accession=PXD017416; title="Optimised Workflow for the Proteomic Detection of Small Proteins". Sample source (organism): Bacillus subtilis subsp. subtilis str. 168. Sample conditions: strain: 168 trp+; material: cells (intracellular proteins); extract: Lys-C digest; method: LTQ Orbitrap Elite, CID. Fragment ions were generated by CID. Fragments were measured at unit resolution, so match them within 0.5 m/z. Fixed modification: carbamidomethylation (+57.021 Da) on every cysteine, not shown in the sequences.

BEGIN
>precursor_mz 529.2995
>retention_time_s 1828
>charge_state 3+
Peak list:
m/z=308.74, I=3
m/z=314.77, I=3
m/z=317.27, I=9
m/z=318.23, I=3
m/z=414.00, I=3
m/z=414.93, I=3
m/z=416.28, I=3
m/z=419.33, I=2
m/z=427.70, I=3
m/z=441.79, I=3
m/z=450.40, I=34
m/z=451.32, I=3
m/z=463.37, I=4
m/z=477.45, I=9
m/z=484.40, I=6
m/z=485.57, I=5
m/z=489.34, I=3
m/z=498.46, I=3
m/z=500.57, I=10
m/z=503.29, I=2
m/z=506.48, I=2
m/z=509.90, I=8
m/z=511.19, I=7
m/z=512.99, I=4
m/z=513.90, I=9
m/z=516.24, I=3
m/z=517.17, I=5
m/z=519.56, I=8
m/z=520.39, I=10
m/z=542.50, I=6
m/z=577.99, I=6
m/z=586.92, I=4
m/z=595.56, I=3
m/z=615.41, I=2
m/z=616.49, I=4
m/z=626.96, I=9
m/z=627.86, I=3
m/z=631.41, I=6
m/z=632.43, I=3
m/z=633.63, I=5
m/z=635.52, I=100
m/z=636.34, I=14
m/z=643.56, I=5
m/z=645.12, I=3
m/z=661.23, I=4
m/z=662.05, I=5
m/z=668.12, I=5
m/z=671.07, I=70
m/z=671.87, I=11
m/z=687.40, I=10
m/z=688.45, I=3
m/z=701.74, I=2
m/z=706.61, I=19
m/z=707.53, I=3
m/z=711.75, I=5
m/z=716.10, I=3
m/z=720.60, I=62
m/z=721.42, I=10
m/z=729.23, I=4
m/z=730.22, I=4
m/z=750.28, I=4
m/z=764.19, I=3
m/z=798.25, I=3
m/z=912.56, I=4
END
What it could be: {"RAMLRGVDALADAVK": "99%"}
Modified residues: none
Formula: C67H120N22O20S
Mass error: -0.2 ppm
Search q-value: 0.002
Peak identities: b12++ at 635.52; b13++ at 671.07; b14++ at 720.60; b8++ at 450.40; y14-H2O++ at 706.61; y7 at 687.40; y3 at 317.27; y6 at 616.49; y7 M+1 at 688.45; y5 at 503.29